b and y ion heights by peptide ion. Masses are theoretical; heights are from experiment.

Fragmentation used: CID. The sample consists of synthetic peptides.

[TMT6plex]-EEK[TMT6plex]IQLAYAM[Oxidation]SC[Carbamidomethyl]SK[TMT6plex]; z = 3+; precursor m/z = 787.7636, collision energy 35
[376.276]=111 [y1+]
[463.308]=111 [y2+]
[479.802]=111 [b4++]
[543.832]=333 [b5++]
[600.374]=500 [b6++]
[623.338]=166 [y3+]
[635.892]=999 [b7++]
[710.370]=333 [y4+]
[717.424]=833 [b8++]
[752.942]=943 [b9++]
[826.460]=222 [b10++]
[857.406]=166 [y5+]
[869.976]=55 [b11++]
[928.443]=222 [y6+]
[949.991]=111 [b12++]
[1091.506]=111 [y7+]
[1162.543]=55 [y8+]

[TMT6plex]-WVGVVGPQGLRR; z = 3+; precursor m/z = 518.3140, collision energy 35
[175.119]=250 [y1+]
[251.166]=19 [y4++]
[315.196]=19 [y5++]
[363.722]=403 [y6++]
[392.233]=634 [y7++]
[416.250]=211 [b1+]
[441.767]=250 [y8++]
[444.304]=38 [y3+]
[491.301]=96 [y9++]
[501.326]=154 [y4+]
[569.346]=327 [y11++]
[572.339]=538 [b3+]
[629.384]=38 [y5+]
[671.408]=999 [b4+]
[689.911]=711 [b11++]
[726.437]=96 [y6+]
[770.476]=442 [b5+]
[783.458]=115 [y7+]
[827.498]=307 [b6+]
[882.527]=38 [y8+]
[1222.715]=19 [b10+]

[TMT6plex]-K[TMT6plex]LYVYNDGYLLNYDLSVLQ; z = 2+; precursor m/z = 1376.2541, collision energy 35
[559.345]=33 [y5+]
[587.428]=117 [b1+]
[674.372]=33 [y6+]
[700.512]=100 [b2+]
[787.935]=316 [b9++]
[844.477]=583 [b10++]
[863.576]=200 [b3+]
[901.019]=500 [b11++]
[951.478]=17 [y8+]
[958.040]=416 [b12++]
[962.644]=300 [b4+]
[1039.572]=316 [b13++]
[1064.562]=17 [y9+]
[1097.085]=999 [b14++]
[1125.707]=183 [b5+]
[1153.627]=433 [b15++]
[1197.143]=682 [b16++]
[1239.750]=233 [b6+]
[1246.677]=150 [b17++]
[1303.219]=833 [b18++]
[1354.777]=716 [b7+]
[1397.731]=17 [y12+]
[1411.799]=67 [b8+]
[1574.862]=350 [b9+]
[1687.946]=350 [b10+]
[1801.030]=366 [b11+]
[1915.073]=117 [b12+]

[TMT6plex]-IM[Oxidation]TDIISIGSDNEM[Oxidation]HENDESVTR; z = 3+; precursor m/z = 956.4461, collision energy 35
[343.254]=166 [b1+]
[462.267]=500 [y4+]
[543.744]=333 [y9++]
[591.310]=999 [y5+]
[617.262]=333 [y10++]
[706.364]=666 [b4+]
[738.805]=666 [y12++]
[819.448]=333 [b5+]
[820.380]=833 [y7+]
[839.834]=166 [y14++]
[868.345]=999 [y15++]
[924.887]=999 [y16++]
[932.532]=833 [b6+]
[1019.564]=166 [b7+]
[1024.945]=500 [y18++]
[1081.501]=333 [b17++]
[1086.481]=500 [y9+]
[1132.649]=333 [b8+]
[1139.000]=999 [y20++]
[1189.670]=166 [b9+]
[1203.536]=333 [b19++]
[1233.516]=166 [y10+]
[1296.586]=166 [b21++]
[1347.110]=166 [b22++]
[1391.729]=333 [b11+]

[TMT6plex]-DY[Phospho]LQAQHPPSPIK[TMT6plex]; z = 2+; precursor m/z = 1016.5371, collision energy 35
[345.197]=20 [b1+]
[376.276]=160 [y1+]
[489.360]=20 [y2+]
[586.413]=150 [y3+]
[588.227]=40 [b2+]
[673.445]=100 [y4+]
[701.311]=30 [b3+]
[770.497]=100 [y5+]
[772.361]=30 [b11++]
[828.903]=10 [b12++]
[829.369]=160 [b4+]
[844.442]=50 [y12++]
[867.550]=999 [y6+]
[900.407]=100 [b5+]
[1004.609]=80 [y7+]
[1028.465]=140 [b6+]
[1132.668]=20 [y8+]
[1165.524]=599 [b7+]
[1203.705]=50 [y9+]
[1262.577]=20 [b8+]
[1331.763]=10 [y10+]
[1444.847]=10 [y11+]
[1446.662]=20 [b10+]
[1656.798]=60 [b12+]
[1687.877]=20 [y12+]

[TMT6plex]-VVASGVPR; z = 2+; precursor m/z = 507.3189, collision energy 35
[175.119]=170 [y1+]
[258.150]=10 [y5++]
[272.172]=180 [y2+]
[329.239]=500 [b1+]
[343.203]=30 [y7++]
[371.240]=20 [y3+]
[428.307]=370 [b2+]
[499.344]=370 [b3+]
[515.294]=140 [y5+]
[586.376]=450 [b4+]
[643.398]=380 [b5+]
[685.399]=849 [y7+]
[742.466]=999 [b6+]
[839.519]=90 [b7+]

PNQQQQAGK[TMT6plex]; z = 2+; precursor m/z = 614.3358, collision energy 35
[212.103]=40 [b2+]
[340.162]=100 [b3+]
[376.276]=80 [y1+]
[380.729]=60 [y5++]
[433.297]=579 [y2+]
[444.759]=70 [y6++]
[468.220]=80 [b4+]
[504.334]=320 [y3+]
[508.788]=140 [y7++]
[565.809]=410 [y8++]
[596.279]=999 [b5+]
[632.393]=350 [y4+]
[724.337]=70 [b6+]
[760.451]=160 [y5+]
[795.374]=70 [b7+]
[888.510]=90 [y6+]
[1016.569]=30 [y7+]